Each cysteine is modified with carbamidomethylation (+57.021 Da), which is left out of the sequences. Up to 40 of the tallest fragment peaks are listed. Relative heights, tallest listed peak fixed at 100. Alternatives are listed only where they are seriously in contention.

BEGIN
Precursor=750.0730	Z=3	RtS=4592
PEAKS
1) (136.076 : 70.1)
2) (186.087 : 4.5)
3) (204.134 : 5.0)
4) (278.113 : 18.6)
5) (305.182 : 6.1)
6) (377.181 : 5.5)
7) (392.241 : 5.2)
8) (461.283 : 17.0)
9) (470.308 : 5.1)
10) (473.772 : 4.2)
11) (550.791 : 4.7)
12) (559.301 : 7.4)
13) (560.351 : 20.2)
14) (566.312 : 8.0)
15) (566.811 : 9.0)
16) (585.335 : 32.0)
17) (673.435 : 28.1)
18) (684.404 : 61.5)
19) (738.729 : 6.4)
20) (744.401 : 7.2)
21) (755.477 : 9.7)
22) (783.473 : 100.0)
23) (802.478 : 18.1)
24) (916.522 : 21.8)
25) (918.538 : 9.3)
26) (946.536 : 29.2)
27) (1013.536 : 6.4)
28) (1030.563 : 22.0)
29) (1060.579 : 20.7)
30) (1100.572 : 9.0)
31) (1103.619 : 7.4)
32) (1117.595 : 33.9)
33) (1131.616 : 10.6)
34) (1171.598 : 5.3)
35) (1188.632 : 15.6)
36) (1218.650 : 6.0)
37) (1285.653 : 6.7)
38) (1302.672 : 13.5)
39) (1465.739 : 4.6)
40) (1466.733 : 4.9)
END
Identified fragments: -
Best match: no reliable match
Observed mass: 2247.197 Da

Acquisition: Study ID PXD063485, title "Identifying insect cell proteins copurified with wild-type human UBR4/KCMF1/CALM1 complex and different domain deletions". Source species: Trichoplusia ni. The sample: strain: High Five cells; material: purified recombinant human UBR4/KCMF1/CALM1 complex with copurified insect proteins; extract: HisTrap affinity and size-exclusion purification. The peptides result from digestion with trypsin. The spectra come from Orbitrap Exploris 480, and fragmentation was by HCD.